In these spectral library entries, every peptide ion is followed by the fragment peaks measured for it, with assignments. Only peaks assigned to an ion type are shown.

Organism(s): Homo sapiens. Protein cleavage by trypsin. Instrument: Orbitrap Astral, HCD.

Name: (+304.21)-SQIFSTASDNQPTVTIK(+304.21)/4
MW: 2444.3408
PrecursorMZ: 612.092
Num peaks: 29
120.080 100 immonium F
171.112 5 internal PT-CO
181.096 14 internal PT-H2O
199.107 9 internal PT
201.123 5 internal TV
203.065 3 internal SD
230.077 3 internal DN
243.108 4 internal NQ
305.215 7 cleaved tag
317.110 4 internal SDN
392.245 7 b1
399.223 8 internal PTVT
445.168 5 internal SDNQ
451.320 87 y1
492.309 5 a2
502.292 12 b2-H2O
520.304 81 b2
564.404 30 y2
605.393 13 a3
633.388 93 b3
665.449 56 y3
764.516 11 y4
780.456 24 b4
849.477 3 b5-H2O
865.571 4 y5
867.488 6 b5
944.611 5 y6-H2O
962.621 14 y6
1039.568 4 b7
Est. probability: 0.99

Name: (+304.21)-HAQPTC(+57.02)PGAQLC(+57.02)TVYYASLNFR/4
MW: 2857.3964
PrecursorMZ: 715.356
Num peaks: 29
110.070 13 immonium H
120.080 10 immonium F
136.076 100 immonium Y
175.118 27 y1
226.118 16 internal QP
321.187 31 b3^2
354.178 31 internal PGAQ
359.136 16 internal PTC(+57.02)
411.232 27 b5-H2O^2
420.236 13 b5^2
436.229 16 y3
442.272 22 b1
491.247 37 b6-H2O^2
500.254 58 b6^2
513.312 18 b2
549.311 19 y4
577.290 49 b8^2
612.805 24 b9^2
636.348 30 y5
641.370 67 b3
676.838 58 b10^2
707.381 72 y6
724.876 13 b11-NH3^2
854.911 15 b13-H2O^2
870.448 71 y7
999.503 14 b6
1033.507 81 y8
1132.572 14 y9
1233.624 14 y10
Est. probability: 0.99

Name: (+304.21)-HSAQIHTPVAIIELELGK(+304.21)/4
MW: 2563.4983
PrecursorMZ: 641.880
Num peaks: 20
110.072 11 immonium H
169.135 10 internal PV-CO
197.128 26 internal PV
225.122 8 internal IE-H2O
243.134 23 internal IE
451.317 46 y1
508.339 91 y2
531.290 19 b7-H2O^2
540.295 55 b7^2
579.820 16 b8-H2O^2
604.387 16 y3-NH3
621.426 37 y3
638.359 17 b9^2
665.369 16 b10-NH3^2
673.878 100 b10^2
721.410 9 b11-H2O^2
730.420 86 b11^2
732.458 9 y4-H2O
841.480 9 b5
851.483 65 b13^2
Est. probability: 0.99

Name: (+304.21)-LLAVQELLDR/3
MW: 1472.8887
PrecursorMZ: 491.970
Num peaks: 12
158.092 17 y1-NH3
175.118 18 y1
403.228 35 y3
418.294 12 b1
516.312 13 y4
531.383 49 b2
574.423 8 a3
602.422 100 b3
645.352 46 y5
701.490 50 b4
756.391 13 y6-NH3
773.418 28 y6
Est. probability: 0.99

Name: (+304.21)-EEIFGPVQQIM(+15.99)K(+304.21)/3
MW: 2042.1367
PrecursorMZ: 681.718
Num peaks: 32
120.080 27 immonium F
155.080 18 internal GP
169.133 39 internal PV-CO
197.128 15 internal PV
205.097 4 internal FG
254.149 8 internal GPV
257.124 7 internal QQ
267.680 10 y2-CH4SO^2
299.681 7 y2^2
305.214 11 cleaved tag
325.185 17 internal PVQ
382.207 6 internal GPVQ
434.256 12 b1
451.320 55 y1
534.355 50 y2-CH4SO
535.304 9 a2
563.299 54 b2
598.353 50 y2
647.441 23 y3-CH4SO
648.390 11 a3
658.371 9 b3-H2O
676.382 60 b3
711.440 21 y3
775.503 10 y4-CH4SO
795.460 8 a4
823.451 51 b4
839.500 4 y4
880.473 100 b5
903.557 4 y5-CH4SO
1048.594 8 a7
1076.594 16 b7
1204.654 6 b8
Est. probability: 0.99

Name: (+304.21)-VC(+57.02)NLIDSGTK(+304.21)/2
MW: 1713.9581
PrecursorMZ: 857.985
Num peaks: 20
305.213 31 cleaved tag
376.288 32 a1
404.285 100 b1
451.328 15 y1
501.251 16 internal C(+57.02)NLI
609.401 26 y3
650.356 11 a3
678.354 35 b3
696.422 48 y4
763.443 21 a4
791.439 29 b4
811.446 52 y5
887.494 63 b5-NH3
904.521 17 b5
924.533 35 y6
1019.556 36 b6
1037.615 23 y7
1106.583 21 b7
1151.651 20 y8
1311.696 11 y9
Est. probability: 0.99